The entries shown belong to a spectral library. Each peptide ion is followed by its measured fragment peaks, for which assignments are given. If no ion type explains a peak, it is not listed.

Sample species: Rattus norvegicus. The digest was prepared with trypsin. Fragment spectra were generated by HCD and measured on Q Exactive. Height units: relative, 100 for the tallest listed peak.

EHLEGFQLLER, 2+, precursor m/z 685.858
101.071 → 12 "imm(Q)", 102.055 → 10 "a1", 110.071 → 11 "imm(H)", 120.080 → 94 "imm(F)", 175.118 → 26 "y1", 249.098 → 100 "b2-18", 267.108 → 75 "b2", 362.181 → 25 "b3-18",
380.193 → 37 "b3", 491.226 → 8 "b4-18", 621.334 → 8 "y10^2", 658.385 → 25 "y5", 676.854 → 11 "prec-18^2", 805.448 → 11 "y6", 862.474 → 54 "y7", 991.524 → 54 "y8",
1104.603 → 77 "y9"
Match confidence: 99%